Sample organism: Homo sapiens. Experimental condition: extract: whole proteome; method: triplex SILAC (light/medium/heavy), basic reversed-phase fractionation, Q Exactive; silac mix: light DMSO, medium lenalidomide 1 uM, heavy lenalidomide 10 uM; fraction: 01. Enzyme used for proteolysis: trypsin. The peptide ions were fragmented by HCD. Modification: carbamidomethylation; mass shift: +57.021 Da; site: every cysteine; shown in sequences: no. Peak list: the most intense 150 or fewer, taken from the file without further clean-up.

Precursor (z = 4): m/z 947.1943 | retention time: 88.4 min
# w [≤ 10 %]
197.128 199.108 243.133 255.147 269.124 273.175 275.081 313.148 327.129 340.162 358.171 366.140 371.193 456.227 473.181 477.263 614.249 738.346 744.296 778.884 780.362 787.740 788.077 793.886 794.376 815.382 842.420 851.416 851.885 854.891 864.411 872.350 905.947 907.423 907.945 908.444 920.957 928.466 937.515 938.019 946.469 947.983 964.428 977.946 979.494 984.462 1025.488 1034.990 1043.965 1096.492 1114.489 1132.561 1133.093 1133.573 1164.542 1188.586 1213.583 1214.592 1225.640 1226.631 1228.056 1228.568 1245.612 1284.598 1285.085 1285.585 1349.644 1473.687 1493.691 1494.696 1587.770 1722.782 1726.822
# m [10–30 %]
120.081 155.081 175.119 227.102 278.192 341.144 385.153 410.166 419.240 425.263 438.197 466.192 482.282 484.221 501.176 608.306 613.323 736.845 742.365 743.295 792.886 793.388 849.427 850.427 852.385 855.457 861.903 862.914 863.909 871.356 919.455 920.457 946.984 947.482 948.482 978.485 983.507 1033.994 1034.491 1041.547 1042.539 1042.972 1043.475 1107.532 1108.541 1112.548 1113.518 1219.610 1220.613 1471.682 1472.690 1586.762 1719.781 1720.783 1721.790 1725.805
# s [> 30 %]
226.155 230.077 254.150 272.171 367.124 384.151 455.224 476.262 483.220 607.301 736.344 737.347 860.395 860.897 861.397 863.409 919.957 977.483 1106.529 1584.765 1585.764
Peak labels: 175.119 y1, 272.171 y2, 419.240 y3, 476.262 y4, 607.301 y5, 736.344 y6, 849.427 y7, 977.483 y8, 1106.529 y9, 1219.610 y10, 1493.691 y12, 1719.781 y14, 860.395 y14^2, 230.077 b2, 327.129 b3, 384.151 b4, 483.220 b5, 1033.994 b21^2, 255.147 y2-NH3, 851.885 y14-NH3^2, 366.140 b4-H2O, 367.124 b4-NH3, 466.192 b5-NH3, 1025.488 b21-NH3^2, 455.224 a5, 155.081 internal PG, 197.128 internal VP, 199.108 internal PE-CO, 227.102 internal PE, 243.133 internal EI, 254.150 internal PGV, 269.124 internal NPG, 275.081 internal NC, 340.162 internal PGNA, 341.144 internal PEN, 371.193 internal LEQ, 501.176 internal PENC, 120.081 F immonium, 273.175 y2 isotope, 385.153 b4 isotope, 456.227 a5 isotope, 477.263 y4 isotope, 484.221 b5 isotope, 608.306 y5 isotope, 737.347 y6 isotope, 738.346 y6 2nd isotope, 850.427 y7 isotope, 852.385 y14-NH3^2 isotope, 860.897 y14^2 isotope, 861.397 y14^2 2nd isotope, 861.903 y14^2 3rd isotope, 978.485 y8 isotope, 979.494 y8 2nd isotope, 1034.491 b21^2 isotope, 1034.990 b21^2 2nd isotope, 1107.532 y9 isotope, 1108.541 y9 2nd isotope, 1220.613 y10 isotope, 1494.696 y12 isotope, 1720.783 y14 isotope, 1721.790 y14 2nd isotope, 1722.782 y14 3rd isotope
What it could be:
  DNPGVPGNAGPPSHIIGDEEIPENCLEQLEMGFPR (99%)
Theoretical neutral mass: 3784.7461 Da
Error: +0.5 ppm
Intensity explained: 54%
Bonds covered: 16 of 34
Source protein: Leucine-rich repeat-containing protein 41 (LRRC41, Q15345)
Protein's organism: Homo sapiens
Precursor neutral mass: 3784.748 Da